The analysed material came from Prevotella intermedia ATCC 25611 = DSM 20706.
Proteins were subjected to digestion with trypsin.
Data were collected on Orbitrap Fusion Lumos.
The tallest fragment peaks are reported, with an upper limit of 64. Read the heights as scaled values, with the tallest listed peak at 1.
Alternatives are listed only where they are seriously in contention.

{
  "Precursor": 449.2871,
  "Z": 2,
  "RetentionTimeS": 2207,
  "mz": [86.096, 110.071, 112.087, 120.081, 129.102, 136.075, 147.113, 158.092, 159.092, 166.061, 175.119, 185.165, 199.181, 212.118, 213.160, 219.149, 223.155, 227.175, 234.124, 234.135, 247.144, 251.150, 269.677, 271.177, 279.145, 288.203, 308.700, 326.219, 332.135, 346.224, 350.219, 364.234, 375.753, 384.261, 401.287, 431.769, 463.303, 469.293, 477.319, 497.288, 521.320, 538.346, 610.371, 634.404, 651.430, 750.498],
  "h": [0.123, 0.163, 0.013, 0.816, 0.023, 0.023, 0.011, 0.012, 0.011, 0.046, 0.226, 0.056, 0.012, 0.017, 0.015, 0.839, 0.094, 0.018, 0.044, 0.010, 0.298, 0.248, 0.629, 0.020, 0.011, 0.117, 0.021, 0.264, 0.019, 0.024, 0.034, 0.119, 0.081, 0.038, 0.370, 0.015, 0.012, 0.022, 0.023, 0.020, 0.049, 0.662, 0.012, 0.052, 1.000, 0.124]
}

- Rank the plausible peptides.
  FVLHLLR, probability 0.99

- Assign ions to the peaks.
  y1 +R = 175.12, y2 +L = 288.20, y3 +L = 401.29, y4 +H = 538.35, y4++ = 269.68, y5 +L = 651.43, y5++ = 326.22, y6 +V = 750.50, y6++ = 375.75, b2 +FV = 247.14, b4 +LH = 497.29, b5 +L = 610.37, y1-NH3 = 158.09, y2-NH3 = 271.18, y3-NH3 = 384.26, y4-NH3 = 521.32, y5-NH3 = 634.40, a2 = 219.15, a4 = 469.29, int. VL-CO = 185.17, int. LL-CO = 199.18, int. VL = 213.16, int. LH-CO = 223.16, int. LL = 227.18, int. LH = 251.15, int. VLH = 350.22, int. LHL = 364.23, int. VLHL = 463.30, int. LHLL = 477.32, immonium L/I = 86.10, immonium H = 110.07, immonium R-NH3 = 112.09, immonium F = 120.08